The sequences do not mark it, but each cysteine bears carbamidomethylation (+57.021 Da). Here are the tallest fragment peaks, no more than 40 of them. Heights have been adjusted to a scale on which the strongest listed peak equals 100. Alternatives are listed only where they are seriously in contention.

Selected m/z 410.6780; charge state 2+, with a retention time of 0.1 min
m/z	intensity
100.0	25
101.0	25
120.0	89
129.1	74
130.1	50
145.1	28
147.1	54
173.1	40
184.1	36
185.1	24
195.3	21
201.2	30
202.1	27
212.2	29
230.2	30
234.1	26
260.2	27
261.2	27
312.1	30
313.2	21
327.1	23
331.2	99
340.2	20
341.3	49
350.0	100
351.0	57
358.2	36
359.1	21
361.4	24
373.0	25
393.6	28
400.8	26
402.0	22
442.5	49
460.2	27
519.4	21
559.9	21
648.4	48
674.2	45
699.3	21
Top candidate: NDMEPSK (99%)
Modified residues: none
Theoretical neutral mass: 819.3433 Da
Error: -2.2 ppm
Intensity explained: 24%
Source protein: Vesicle-associated membrane protein-associated protein A (VAPA, Q9P0L0)
Protein's organism: Homo sapiens
Observed mass: 819.341 Da
Stretches of unproven order: N1-D2
Matched peaks: 129.1 y1-H2O; 147.1 y1; 230.2 b2; 234.1 y2; 331.2 y3; 460.2 y4; 674.2 b6

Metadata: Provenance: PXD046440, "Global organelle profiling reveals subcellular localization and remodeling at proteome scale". Organisms in this study: Homo sapiens and Human coronavirus OC43. Sample details: strain: HEK293; material: cells. Enzymatic digestion was performed using trypsin. Instrument = Orbitrap Fusion Lumos; fragmentation = HCD. Fragment masses are of low resolution, good to about 0.5 m/z.